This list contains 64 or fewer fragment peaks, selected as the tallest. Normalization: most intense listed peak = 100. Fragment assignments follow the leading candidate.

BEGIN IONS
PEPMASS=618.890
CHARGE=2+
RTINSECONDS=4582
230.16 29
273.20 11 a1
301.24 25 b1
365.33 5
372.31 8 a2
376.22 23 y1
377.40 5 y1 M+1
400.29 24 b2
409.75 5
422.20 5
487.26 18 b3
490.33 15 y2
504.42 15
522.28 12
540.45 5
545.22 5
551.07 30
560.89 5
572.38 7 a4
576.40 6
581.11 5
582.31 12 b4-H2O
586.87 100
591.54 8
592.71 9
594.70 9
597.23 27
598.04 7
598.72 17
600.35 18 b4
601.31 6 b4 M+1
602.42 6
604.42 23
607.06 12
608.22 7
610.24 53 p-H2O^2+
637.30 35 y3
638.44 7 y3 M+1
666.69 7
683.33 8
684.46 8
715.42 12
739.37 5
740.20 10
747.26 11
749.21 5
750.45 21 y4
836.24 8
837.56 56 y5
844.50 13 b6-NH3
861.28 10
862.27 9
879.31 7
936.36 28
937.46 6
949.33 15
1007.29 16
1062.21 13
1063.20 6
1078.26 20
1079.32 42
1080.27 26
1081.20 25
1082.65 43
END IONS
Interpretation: [TMT6plex]-AVSIFNK[TMT6plex] [very strong, 99%]
PTMs: a TMT 6/10/11-plex tag on the N-terminus and a TMT 6/10/11-plex tag on K7
Elemental formula: C52[13C]8H99N11[15N]2O14
Share of listed intensity explained: 34%
Protein: HEAT repeat-containing protein 3 (HEATR3, Q7Z4Q2)
Taxon: Homo sapiens
Neutral mass: 1235.765 Da
Residues whose order the peaks leave open: none

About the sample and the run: This sample is of Homo sapiens origin. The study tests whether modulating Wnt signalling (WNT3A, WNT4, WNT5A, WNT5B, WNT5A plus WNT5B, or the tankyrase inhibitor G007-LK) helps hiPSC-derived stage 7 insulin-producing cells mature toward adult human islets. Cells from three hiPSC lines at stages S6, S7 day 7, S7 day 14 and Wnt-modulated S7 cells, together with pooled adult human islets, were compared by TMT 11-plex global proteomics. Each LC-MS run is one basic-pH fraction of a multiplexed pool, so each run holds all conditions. Experimental condition: run type: fraction series; material: hiPSC-derived pancreatic endocrine cells and adult pancreatic islets (mixed in TMT pool); extract: basic pH reversed-phase peptide fraction. Digestion protease: trypsin. Fragment spectra were generated by CID and measured on Orbitrap Fusion. Fragment m/z values are accurate only to about 0.5.